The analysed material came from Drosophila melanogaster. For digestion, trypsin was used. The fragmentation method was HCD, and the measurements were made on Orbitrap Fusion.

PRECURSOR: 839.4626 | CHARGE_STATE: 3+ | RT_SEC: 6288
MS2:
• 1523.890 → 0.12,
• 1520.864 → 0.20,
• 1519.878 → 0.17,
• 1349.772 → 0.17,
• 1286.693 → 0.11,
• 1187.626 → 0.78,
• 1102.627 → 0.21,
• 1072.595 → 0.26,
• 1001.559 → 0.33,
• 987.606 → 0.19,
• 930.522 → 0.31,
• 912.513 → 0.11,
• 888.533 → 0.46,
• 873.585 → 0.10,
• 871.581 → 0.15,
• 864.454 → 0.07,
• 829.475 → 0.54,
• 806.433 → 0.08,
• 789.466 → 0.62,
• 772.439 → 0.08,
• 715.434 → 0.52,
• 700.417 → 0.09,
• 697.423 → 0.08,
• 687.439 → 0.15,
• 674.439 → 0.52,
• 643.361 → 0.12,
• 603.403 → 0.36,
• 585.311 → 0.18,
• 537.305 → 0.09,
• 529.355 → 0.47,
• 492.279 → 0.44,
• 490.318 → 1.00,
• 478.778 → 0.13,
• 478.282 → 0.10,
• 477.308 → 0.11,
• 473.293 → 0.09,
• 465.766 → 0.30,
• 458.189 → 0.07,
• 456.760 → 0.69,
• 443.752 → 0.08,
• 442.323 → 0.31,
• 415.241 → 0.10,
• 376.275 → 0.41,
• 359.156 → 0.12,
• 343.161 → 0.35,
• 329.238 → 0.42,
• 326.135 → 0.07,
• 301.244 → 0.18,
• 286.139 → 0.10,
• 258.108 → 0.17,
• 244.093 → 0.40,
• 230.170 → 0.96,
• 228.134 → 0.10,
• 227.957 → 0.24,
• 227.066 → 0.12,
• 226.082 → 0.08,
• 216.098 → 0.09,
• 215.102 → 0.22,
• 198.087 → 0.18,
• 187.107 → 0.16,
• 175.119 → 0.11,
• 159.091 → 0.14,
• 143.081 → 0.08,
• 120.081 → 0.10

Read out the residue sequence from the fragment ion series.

In neutral form, the 3+ precursor at m/z 839.4626 has a mass of 2515.366 Da.

y series, read from the C-terminus, beginning at water plus a proton (19.018):
y1 376.275: +357.257 = K(+229.16)
y2 490.318: +114.043 = N
y3 603.403: +113.085 = L/I
y4 674.439: +71.036 = A
y5 789.466: +115.027 = D
y6 888.533: +99.067 = V
y7 987.606: +99.073 = V
y8 1102.627: +115.021 = D
Between the last y ion and the whole peptide (MH+): 1413.75 = a stretch of undetermined residues

b ladder, read from the N-terminal end, beginning with a proton (1.007):
b1 329.238: +328.231 = V with the terminal +229.16
b2 442.323: +113.085 = L/I
b3 529.355: +87.032 = S
b4 715.434: +186.079 = W
b5 829.475: +114.041 = N
b6 930.522: +101.047 = T
b7 1001.559: +71.037 = A
b8 1072.595: +71.036 = A
b9 1187.626: +115.031 = D
b10 1286.693: +99.067 = V

From b 1286.693, y 1102.627 and the neutral mass: 128.06 = Q

The peptide matched here is [TMT6plex]-VLSWNTAADVQDVVDALNK[TMT6plex]; its mass is calculated as 2515.369 Da. The steps do not tell L from I, so the letters chosen there are not shown by the ladders.

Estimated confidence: 0.99
Annotation: 376.275 [y1 +K[TMT6plex]], 490.318 [y2 +N], 603.403 [y3 +L], 674.439 [y4 +A], 789.466 [y5 +D], 888.533 [y6 +V], 987.606 [y7 +V], 1102.627 [y8 +D], 329.238 [b1 +[TMT6plex]-V], 442.323 [b2 +L], 529.355 [b3 +S], 715.434 [b4 +W], 829.475 [b5 +N], 930.522 [b6 +T], 1001.559 [b7 +A], 1072.595 [b8 +A], 1187.626 [b9 +D], 1286.693 [b10 +V], 473.293 [y2-NH3], 772.439 [y5-NH3], 697.423 [b4-H2O], 912.513 [b6-H2O], 301.244 [a1], 687.439 [a4], 143.081 [AA internal], 187.107 [DV-CO internal], 198.087 [NT-H2O internal], 215.102 [DV internal], 216.098 [NT internal], 228.134 [VQ internal], 244.093 [QD internal], 258.108 [AAD internal], 286.139 [ADV internal], 343.161 [DVQ internal], 359.156 [TAAD internal], 458.189 [DVQD internal], 159.091 [W immonium], 230.170 [cleaved tag]